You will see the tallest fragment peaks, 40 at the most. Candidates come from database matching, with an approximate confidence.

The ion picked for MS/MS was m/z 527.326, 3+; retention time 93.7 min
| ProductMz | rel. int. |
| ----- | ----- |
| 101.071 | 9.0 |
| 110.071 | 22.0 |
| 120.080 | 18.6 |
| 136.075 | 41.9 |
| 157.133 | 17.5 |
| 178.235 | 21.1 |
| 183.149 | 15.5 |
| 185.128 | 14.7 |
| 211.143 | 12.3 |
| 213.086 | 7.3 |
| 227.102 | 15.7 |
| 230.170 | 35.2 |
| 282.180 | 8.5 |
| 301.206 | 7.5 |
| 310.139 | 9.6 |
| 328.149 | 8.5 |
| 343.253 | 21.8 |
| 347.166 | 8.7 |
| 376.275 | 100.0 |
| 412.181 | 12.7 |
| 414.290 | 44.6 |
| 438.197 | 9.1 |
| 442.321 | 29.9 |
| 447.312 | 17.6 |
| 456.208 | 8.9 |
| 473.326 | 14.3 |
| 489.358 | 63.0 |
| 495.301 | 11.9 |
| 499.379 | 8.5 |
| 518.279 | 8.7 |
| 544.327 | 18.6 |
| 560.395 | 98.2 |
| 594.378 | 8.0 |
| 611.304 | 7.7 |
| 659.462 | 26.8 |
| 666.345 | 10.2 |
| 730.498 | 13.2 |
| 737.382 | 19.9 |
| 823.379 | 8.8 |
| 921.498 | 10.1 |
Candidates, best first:
1. LAPIPETQAVAIK[+229.1629] (confident)
Chemical formula: C70[13C]4H127N16[15N]O20; Theoretical neutral mass: 1578.9548 Da; Matched intensity: 56%; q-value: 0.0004; Source protein: Podocalyxin (PODXL, A0ABI7WQR9); Protein positions: 419-431
Ion assignments: 101.071 [imm. Q], 157.133 [a2], 183.149 [internal PI-CO], 185.128 [b2], 211.143 [internal PI], 227.102 [internal PE], 230.170 [tag ion], 282.180 [b3], 310.139 [internal PET-H2O], 328.149 [internal PET], 376.275 [y1], 456.208 [internal PETQ], 489.358 [y2], 560.395 [y3], 659.462 [y4], 666.345 [internal PIPETQ], 730.498 [y5], 921.498 [b9]

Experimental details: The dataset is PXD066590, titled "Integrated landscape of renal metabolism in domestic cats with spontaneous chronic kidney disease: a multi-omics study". Sampled organism(s): Felis catus. Protease for the digest: trypsin. Source instrument: Orbitrap Fusion Lumos.